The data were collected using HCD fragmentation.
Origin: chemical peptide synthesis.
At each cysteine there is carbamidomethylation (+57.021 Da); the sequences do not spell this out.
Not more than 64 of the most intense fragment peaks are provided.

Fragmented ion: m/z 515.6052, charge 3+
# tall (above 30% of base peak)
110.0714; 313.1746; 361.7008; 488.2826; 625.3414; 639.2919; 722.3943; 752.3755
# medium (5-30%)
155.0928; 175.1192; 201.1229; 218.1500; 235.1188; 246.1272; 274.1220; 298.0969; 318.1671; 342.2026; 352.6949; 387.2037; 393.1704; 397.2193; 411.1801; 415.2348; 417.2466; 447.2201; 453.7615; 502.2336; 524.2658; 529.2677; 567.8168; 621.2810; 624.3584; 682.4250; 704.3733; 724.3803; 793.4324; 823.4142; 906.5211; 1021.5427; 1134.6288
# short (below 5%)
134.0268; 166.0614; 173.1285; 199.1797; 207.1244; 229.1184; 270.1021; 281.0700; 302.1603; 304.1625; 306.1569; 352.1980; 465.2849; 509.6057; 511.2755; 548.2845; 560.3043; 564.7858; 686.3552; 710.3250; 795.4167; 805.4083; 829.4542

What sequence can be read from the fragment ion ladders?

The precursor, m/z 515.6052 with charge state 3+, has neutral mass 1543.794 Da.

From a start of water plus a proton (19.018), the y ions read from the C-terminal end:
y1 175.1192: +156.1014 = R
y2 304.1625: +129.0433 = E
y3 417.2466: +113.0841 = L/I
y4 488.2826: +71.0360 = A
y5 625.3414: +137.0588 = H
y6 722.3943: +97.0529 = P
y7 793.4324: +71.0381 = A
y8 906.5211: +113.0887 = L/I
y9 1021.5427: +115.0216 = D
y10 1134.6288: +113.0861 = L/I
Final y -> MH+: 410.17 = an unread stretch

The b series is read from the N-terminus and starts from a proton (1.007):
b2 298.0969: +297.0896 = possibly C(+57.02) + H
b3 411.1801: +113.0832 = L/I
b4 524.2658: +113.0857 = L/I
b5 639.2919: +115.0261 = D
b6 752.3755: +113.0836 = L/I
b7 823.4142: +71.0387 = A

Combined: [gap 297.0896]LLDLAPHALER. These steps give only the mass of each gap. Any L could be I.

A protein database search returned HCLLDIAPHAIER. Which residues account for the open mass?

The gap of 297.0896 is HC[Carbamidomethyl], calculated 297.090.
The peptide's calculated mass is 1543.793 Da.

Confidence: 99%
Peaks accounted for: Imm-H = 110.0714; y1 = 175.1192; internal LD-28 = 201.1229; internal PH-28 = 207.1244; internal LD = 229.1184; internal PH = 235.1188; internal CL-28 = 246.1272; a2 = 270.1021; internal CL = 274.1220; b2 = 298.0969; y2 = 304.1625; internal APH = 306.1569; y5^2 = 313.1746; internal LLD = 342.2026; y6-18^2 = 352.6949; y6^2 = 361.7008; internal CLL = 387.2037; b3-18 = 393.1704; y7^2 = 397.2193; b3 = 411.1801; y3 = 417.2466; y8^2 = 453.7615; y4 = 488.2826; internal CLLD = 502.2336; prec-18^3 = 509.6057; y9^2 = 511.2755; b4 = 524.2658; b9^2 = 529.2677; internal PHAIE = 548.2845; b10^2 = 564.7858; y10^2 = 567.8168; b5-18 = 621.2810; y11^2 = 624.3584; y5 = 625.3414; b5 = 639.2919; y12^2 = 704.3733; y6 = 722.3943; a6 = 724.3803; b6 = 752.3755; y7 = 793.4324; a7 = 795.4167; b7-18 = 805.4083; b7 = 823.4142; y8 = 906.5211; y9 = 1021.5427; y10 = 1134.6288